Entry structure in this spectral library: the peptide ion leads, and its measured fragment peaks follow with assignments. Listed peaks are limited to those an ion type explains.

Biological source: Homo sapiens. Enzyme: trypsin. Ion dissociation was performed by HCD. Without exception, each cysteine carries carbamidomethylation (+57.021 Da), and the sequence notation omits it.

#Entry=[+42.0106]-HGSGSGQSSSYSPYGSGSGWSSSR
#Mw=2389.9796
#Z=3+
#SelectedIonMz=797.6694
Product m/z,Int.,label
101.071,5,immonium Q
110.071,12,immonium H
136.076,100,immonium Y
157.097,7,int SP-CO
159.091,5,immonium W
175.119,16,y1
185.092,7,int SP
233.128,44,int PY-CO
251.102,5,int SY
261.123,13,int PY
318.146,10,int PYG
349.184,9,y3
362.135,5,b8-NH3^2+
405.175,6,int SPYG
436.214,23,y4
605.262,5,y5-NH3
614.270,20,y12^2+
622.299,10,y5
679.316,22,y6
766.344,19,y7
823.366,39,y8
910.401,31,y9
914.354,8,b10
949.404,11,y10-H2O
967.420,85,y10
1049.425,9,a11
1077.418,11,b11
1112.474,7,y11-H2O
1130.483,38,y11
1136.461,6,a12
1146.439,26,b12-H2O
1164.453,27,b12
1209.532,10,y12-H2O
1210.528,11,y12-H2O M+1
1227.536,82,y12
1314.574,17,y13
$$$$
Conf.: almost certain

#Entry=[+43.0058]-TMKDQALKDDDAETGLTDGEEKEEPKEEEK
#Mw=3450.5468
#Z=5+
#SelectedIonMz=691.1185
Product m/z,Int.,label
101.071,10,immonium Q
102.055,51,immonium E
129.102,100,y1-H2O
130.086,12,y1-NH3
147.113,22,y1
159.076,11,int TG
187.071,11,int DA
217.081,14,int TD
248.105,10,a2
258.144,19,y2-H2O
276.101,38,b2
276.154,22,y2
380.198,18,y6^2+
387.187,12,y3-H2O
405.198,8,y3
519.220,10,b4
534.238,13,y4
559.587,14,y14^3+
595.276,10,b10^2+
637.804,10,y10^2+
652.793,19,b11^2+
688.312,27,b12^2+
718.316,12,b6
730.839,44,y12^2+
752.830,24,b13^2+
759.385,30,y6
788.353,46,y13^2+
822.860,13,b15-H2O^2+
823.358,14,b15-NH3^2+
829.869,9,y14-H2O^2+
830.373,10,y14-NH3^2+
831.401,24,b7
831.865,25,b15^2+
838.876,84,y14^2+
870.409,8,y7-H2O
888.424,13,y7
895.425,12,y15^2+
923.927,29,y16^2+
974.451,18,y17^2+
1017.473,20,y8
$$$$
Conf.: almost certain

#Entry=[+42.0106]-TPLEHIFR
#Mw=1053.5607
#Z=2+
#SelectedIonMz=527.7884
Product m/z,Int.,label
110.071,2,immonium H
116.071,4,a1
120.081,2,immonium F
144.065,4,b1
175.119,7,y1
183.149,23,int PL-CO
211.144,13,int PL
223.107,9,b2-H2O
241.117,5,b2
249.096,1,int EH-H2O
267.109,1,int EH
286.668,3,y4^2+
322.186,8,y2
340.185,9,int PLE
342.183,4,y5-H2O^2+
351.189,3,y5^2+
380.189,1,int LEH
407.730,6,y6^2+
435.271,10,y3
447.251,2,y7-H2O^2+
456.257,100,y7^2+
477.246,3,int PLEH
518.780,10,precursor-H2O^2+
572.330,28,y4
683.360,4,y5-H2O
701.371,50,y5
814.453,22,y6
911.506,20,y7
$$$$
Conf.: almost certain